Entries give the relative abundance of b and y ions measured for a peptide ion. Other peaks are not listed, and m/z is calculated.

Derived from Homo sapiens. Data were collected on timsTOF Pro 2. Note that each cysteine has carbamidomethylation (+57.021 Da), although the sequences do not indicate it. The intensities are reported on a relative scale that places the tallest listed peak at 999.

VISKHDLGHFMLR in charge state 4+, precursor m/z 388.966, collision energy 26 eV
MZ 419.243 INT 193 (y_3) / MZ 563.285 INT 841 (y_9^2) / MZ 566.312 INT 999 (y_4) /
MZ 703.371 INT 841 (y_5) / MZ 760.392 INT 368 (y_6) / MZ 873.476 INT 403 (y_7) /
MZ 988.503 INT 421 (y_8) / MZ 1125.562 INT 228 (y_9)

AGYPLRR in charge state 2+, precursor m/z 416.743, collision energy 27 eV
MZ 292.129 INT 872 (b_3) / MZ 444.304 INT 141 (y_3) / MZ 541.357 INT 563 (y_4) /
MZ 658.367 INT 352 (b_6) / MZ 704.420 INT 999 (y_5) / MZ 761.442 INT 155 (y_6)

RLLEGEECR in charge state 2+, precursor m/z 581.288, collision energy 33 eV
MZ 335.150 INT 999 (y_2) / MZ 464.192 INT 228 (y_3) / MZ 512.319 INT 619 (b_4) /
MZ 593.235 INT 239 (y_4) / MZ 650.256 INT 119 (y_5) / MZ 698.383 INT 109 (b_6) /
MZ 779.299 INT 467 (y_6) / MZ 827.426 INT 239 (b_7)

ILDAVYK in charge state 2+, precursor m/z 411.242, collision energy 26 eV
MZ 310.176 INT 917 (y_2) / MZ 409.245 INT 349 (y_3) / MZ 480.282 INT 575 (y_4) /
MZ 595.309 INT 527 (y_5) / MZ 708.393 INT 999 (y_6)

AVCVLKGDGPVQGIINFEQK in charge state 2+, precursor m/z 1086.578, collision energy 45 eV
MZ 331.143 INT 771 (b_3) / MZ 430.212 INT 999 (b_4) / MZ 543.296 INT 442 (b_5) /
MZ 551.282 INT 657 (y_4) / MZ 665.325 INT 414 (y_5) / MZ 671.391 INT 328 (b_6) /
MZ 778.409 INT 143 (y_6) / MZ 843.439 INT 699 (b_8) / MZ 900.461 INT 157 (b_9) /
MZ 948.515 INT 171 (y_8) / MZ 1224.641 INT 214 (b_12) / MZ 1272.695 INT 157 (y_11) /
MZ 1329.716 INT 157 (y_12) / MZ 1501.765 INT 157 (y_14) / MZ 1629.859 INT 328 (y_15)

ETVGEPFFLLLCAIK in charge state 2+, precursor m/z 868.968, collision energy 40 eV
MZ 231.098 INT 104 (b_2) / MZ 330.166 INT 375 (b_3) / MZ 331.234 INT 76 (y_3) /
MZ 387.187 INT 160 (b_4) / MZ 491.265 INT 298 (y_4) / MZ 516.230 INT 603 (b_5) /
MZ 604.349 INT 999 (y_5) / MZ 717.433 INT 347 (y_6) / MZ 760.351 INT 340 (b_7) /
MZ 830.517 INT 673 (y_7) / MZ 977.585 INT 166 (y_8) / MZ 1124.654 INT 166 (y_9) /
MZ 1221.706 INT 742 (y_10) / MZ 1350.749 INT 153 (y_11) / MZ 1407.771 INT 500 (y_12) /
MZ 1506.839 INT 187 (y_13)

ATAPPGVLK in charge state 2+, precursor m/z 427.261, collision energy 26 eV
MZ 359.265 INT 92 (y_3) / MZ 416.287 INT 458 (y_4) / MZ 513.340 INT 687 (y_5) /
MZ 610.392 INT 999 (y_6) / MZ 681.429 INT 220 (y_7) / MZ 782.477 INT 92 (y_8)

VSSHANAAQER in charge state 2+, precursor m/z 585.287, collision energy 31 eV
MZ 411.199 INT 307 (b_4) / MZ 432.220 INT 363 (y_3) / MZ 482.236 INT 227 (b_5) /
MZ 503.257 INT 125 (y_4) / MZ 574.294 INT 170 (y_5) / MZ 596.279 INT 136 (b_6) /
MZ 688.337 INT 307 (y_6) / MZ 738.353 INT 114 (b_8) / MZ 759.374 INT 999 (y_7) /
MZ 896.433 INT 114 (y_8) / MZ 1070.497 INT 522 (y_10)

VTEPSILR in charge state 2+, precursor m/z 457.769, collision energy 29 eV
MZ 175.119 INT 699 (y_1) / MZ 288.203 INT 486 (y_2) / MZ 401.287 INT 407 (y_3) /
MZ 488.319 INT 999 (y_4) / MZ 514.251 INT 513 (b_5) / MZ 714.414 INT 124 (y_6) /
MZ 815.462 INT 442 (y_7)

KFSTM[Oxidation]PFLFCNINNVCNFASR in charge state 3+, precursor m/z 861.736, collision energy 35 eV
MZ 333.188 INT 516 (y_3) / MZ 427.203 INT 548 (y_7^2) / MZ 428.207 INT 569 (b_7^2) /
MZ 480.257 INT 333 (y_4) / MZ 484.749 INT 279 (b_8^2) / MZ 558.283 INT 279 (b_9^2) /
MZ 594.299 INT 526 (y_5) / MZ 611.286 INT 537 (b_5) / MZ 654.809 INT 999 (y_11^2) /
MZ 695.320 INT 118 (b_11^2) / MZ 708.339 INT 301 (b_6) / MZ 754.330 INT 559 (y_6) /
MZ 853.398 INT 333 (y_7) / MZ 855.407 INT 849 (b_7) / MZ 865.905 INT 687 (b_14^2) /
MZ 915.439 INT 129 (b_15^2) / MZ 967.441 INT 430 (y_8) / MZ 968.491 INT 129 (b_8) /
MZ 1052.476 INT 451 (b_17^2) / MZ 1081.484 INT 591 (y_9) / MZ 1115.559 INT 129 (b_9) /
MZ 1161.529 INT 247 (b_19^2) / MZ 1194.568 INT 236 (y_10) / MZ 1389.633 INT 183 (b_11) /
MZ 1502.717 INT 569 (b_12) / MZ 1615.710 INT 226 (y_13)

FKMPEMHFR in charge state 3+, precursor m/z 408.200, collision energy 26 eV
MZ 276.171 INT 204 (b_2) / MZ 295.647 INT 281 (y_4^2) / MZ 322.187 INT 276 (y_2) /
MZ 360.168 INT 281 (y_5^2) / MZ 407.211 INT 403 (b_3) / MZ 408.695 INT 541 (y_6^2) /
MZ 459.246 INT 281 (y_3) / MZ 590.287 INT 999 (y_4) / MZ 719.329 INT 326 (y_5) /
MZ 816.382 INT 364 (y_6) / MZ 947.423 INT 270 (y_7)